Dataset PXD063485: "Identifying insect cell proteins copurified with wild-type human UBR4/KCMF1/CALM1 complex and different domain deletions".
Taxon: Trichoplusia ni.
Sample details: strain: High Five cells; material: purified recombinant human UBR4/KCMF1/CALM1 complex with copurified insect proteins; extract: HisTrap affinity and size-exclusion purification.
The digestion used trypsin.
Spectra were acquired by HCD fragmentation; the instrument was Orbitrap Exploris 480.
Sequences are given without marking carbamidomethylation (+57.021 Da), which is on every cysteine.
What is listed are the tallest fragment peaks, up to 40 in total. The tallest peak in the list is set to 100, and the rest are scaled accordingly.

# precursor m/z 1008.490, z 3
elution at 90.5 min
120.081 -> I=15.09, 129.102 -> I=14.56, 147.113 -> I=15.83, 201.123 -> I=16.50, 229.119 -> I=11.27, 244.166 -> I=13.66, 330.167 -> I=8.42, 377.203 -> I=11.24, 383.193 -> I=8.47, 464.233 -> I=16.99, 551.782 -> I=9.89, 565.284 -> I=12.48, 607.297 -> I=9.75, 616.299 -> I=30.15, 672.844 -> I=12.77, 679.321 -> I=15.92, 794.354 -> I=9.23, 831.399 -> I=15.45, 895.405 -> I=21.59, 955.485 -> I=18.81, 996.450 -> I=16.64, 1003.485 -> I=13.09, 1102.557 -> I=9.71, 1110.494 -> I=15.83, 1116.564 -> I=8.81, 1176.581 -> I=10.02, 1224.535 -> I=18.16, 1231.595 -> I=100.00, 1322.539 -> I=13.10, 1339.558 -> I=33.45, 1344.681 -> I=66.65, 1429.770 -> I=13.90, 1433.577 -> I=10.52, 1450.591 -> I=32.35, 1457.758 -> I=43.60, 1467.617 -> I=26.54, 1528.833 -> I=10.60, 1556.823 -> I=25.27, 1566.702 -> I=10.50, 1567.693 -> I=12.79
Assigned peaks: y1 +K (147.113), y3 +TE (377.203), y4 +S (464.233), y5 +T (565.284), y6 +N (679.321), y7 +N(+0.98) (794.354), y8 +T (895.405), y9 +T (996.450), y10 +N (1110.494), y11 +N (1224.535), y12 +D (1339.558), y13 +Q (1467.617), y14 +V (1566.702), b2 +DL (229.119), b3 +T (330.167), b9 (955.485), b10 +F (1102.557), b10^2 (551.782), b11 +E (1231.595), b11^2 (616.299), b12 +L (1344.681), b12^2 (672.844), b13 +L (1457.758), b14 +V (1556.823), y1-H2O (129.102), y12-NH3 (1322.539), y13-NH3 (1450.591), b4-H2O (383.193), b11-H2O^2 (607.297), a2 (201.123), a13 (1429.770), a14 (1528.833), imm F (120.081), y14 13C (1567.693)
Plausible peptides:
#1 DLTAPRATEFELLVQDNNTTN(+0.98)NTSTEK: moderate, 80%
#2 DLTAPRATEFELLVQDNNTTNN(+0.98)TSTEK: very weak, 20%
The peaks do not settle the modification site.